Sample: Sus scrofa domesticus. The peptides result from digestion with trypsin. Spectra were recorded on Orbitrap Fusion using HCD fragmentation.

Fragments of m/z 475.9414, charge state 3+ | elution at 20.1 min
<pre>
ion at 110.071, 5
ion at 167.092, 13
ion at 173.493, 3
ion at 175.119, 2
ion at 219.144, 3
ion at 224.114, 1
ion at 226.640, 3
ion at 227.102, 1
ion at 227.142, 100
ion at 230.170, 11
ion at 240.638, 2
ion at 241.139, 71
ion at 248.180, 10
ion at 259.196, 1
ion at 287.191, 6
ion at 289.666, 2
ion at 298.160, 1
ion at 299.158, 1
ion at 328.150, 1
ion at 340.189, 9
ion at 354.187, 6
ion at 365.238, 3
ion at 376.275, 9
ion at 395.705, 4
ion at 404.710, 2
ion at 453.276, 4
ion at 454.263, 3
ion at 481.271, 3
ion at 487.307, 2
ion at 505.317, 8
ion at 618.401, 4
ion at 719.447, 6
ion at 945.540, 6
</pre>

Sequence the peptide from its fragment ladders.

The precursor's neutral mass is 1424.802 Da, given m/z 475.9414 and charge 3+.

Start at 19.018 (water plus a proton) and follow the y series from the C-terminus:
y1 376.275: +357.257 = K(+229.16)
y2 505.317: +129.042 = E
y3 618.401: +113.084 = L/I
y4 719.447: +101.046 = T
y6 945.540: +226.093 = a gap, perhaps E + P
Final y -> MH+: 480.27 = a gap, perhaps H + N, after taking off the terminal +229.16

b-ion ladder, read starting at the N-terminus, from a single proton (1.007):
b1 287.191: +286.184 = G with the terminal +229.16
b2 481.271: +194.080 = H(+57.02)

Putting the steps together: [TMT6plex]-GH[Carbamidomethyl]<gap 226.093>TLEK[TMT6plex]. This is not a full sequence. I and L are not distinguished.

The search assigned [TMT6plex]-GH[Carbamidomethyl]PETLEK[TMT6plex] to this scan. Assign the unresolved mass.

226.093 Da is PE, whose residues add up to 226.095.
Calculated mass 1424.803 Da; observed 1424.802 Da.

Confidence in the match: high
Peak assignments: y(1) 376.275 | y(2) 505.317 | y(3) 618.401 | y(4) 719.447 | y(6) 945.540 | b(1) 287.191 | b(2) 481.271 | b(2)^2 241.139 | b(3)^2 289.666 | b(4)^2 354.187 | b(5)^2 404.710 | y(2)-H2O 487.307 | b(5)-H2O^2 395.705 | a(1) 259.196 | a(2) 453.276 | int PE 227.102 | int PET 328.150 | H immonium 110.071 | tag ion 230.170